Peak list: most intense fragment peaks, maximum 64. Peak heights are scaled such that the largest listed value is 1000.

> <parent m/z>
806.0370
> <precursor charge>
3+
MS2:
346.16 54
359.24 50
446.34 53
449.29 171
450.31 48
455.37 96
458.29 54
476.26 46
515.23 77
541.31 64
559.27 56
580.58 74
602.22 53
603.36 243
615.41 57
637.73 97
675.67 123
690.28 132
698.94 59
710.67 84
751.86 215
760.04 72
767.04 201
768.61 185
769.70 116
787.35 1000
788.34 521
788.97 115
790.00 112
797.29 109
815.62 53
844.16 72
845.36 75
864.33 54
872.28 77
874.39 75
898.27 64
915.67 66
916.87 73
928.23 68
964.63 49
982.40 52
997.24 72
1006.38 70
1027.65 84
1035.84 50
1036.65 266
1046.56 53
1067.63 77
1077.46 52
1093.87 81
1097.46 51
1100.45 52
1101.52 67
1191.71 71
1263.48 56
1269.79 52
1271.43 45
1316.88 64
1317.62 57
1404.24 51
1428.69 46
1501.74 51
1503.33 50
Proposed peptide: unassigned

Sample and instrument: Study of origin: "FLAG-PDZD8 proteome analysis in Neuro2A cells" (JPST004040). This one is from Mus musculus. The sample: strain: Neuro2A; material: cells; extract: anti-FLAG immunoprecipitate, SDS-PAGE gel. Enzyme used for proteolysis: trypsin. The experiment used LTQ Orbitrap as its mass spectrometer. The fragment scans are low resolution (about ±0.5 m/z).